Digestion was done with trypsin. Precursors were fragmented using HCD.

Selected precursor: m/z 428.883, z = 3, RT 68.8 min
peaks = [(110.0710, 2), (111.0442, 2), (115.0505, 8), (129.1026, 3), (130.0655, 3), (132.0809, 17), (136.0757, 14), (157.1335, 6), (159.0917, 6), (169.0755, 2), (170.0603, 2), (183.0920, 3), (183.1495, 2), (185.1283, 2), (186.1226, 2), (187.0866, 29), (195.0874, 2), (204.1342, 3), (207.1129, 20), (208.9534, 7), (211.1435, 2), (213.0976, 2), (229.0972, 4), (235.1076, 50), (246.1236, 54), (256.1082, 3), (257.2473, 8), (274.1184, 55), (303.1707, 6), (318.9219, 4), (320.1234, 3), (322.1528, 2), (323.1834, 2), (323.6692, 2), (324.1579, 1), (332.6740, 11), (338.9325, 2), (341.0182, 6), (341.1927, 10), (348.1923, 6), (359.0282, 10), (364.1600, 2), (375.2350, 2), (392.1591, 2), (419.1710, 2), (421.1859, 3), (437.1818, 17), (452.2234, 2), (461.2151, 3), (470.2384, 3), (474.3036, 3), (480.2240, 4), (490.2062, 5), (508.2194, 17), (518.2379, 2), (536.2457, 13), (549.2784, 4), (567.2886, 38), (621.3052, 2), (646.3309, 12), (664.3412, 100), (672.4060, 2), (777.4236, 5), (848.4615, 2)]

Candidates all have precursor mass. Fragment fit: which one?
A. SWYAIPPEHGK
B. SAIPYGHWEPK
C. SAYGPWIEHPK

Answer: A
Looking at matched b and y ions, we get 12 for A, 0 for B and 0 for C.

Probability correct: 99%
Fragment assignments:
204.1342 y2
341.1927 y3
470.2384 y4
567.2886 y5
664.3412 y6
332.6740 y6^2+
777.4236 y7
848.4615 y8
274.1184 b2
437.1818 b3
508.2194 b4
621.3052 b5
129.1026 y1-18
186.1226 y2-18
323.1834 y3-18
452.2234 y4-18
549.2784 y5-18
646.3309 y6-18
323.6692 y6-18^2+
324.1579 y6-17^2+
256.1082 b2-18
419.1710 b3-18
490.2062 b4-18
246.1236 a2
480.2240 a4
157.1335 internal AI-28
183.1495 internal IP-28
185.1283 internal AI
195.0874 internal HG
207.1129 internal YA-28
211.1435 internal IP
235.1076 internal YA
348.1923 internal YAI
364.1600 internal PEH
421.1859 internal WYA
461.2151 internal PPEH
518.2379 internal PPEHG
110.0710 imm. H
136.0757 imm. Y
159.0917 imm. W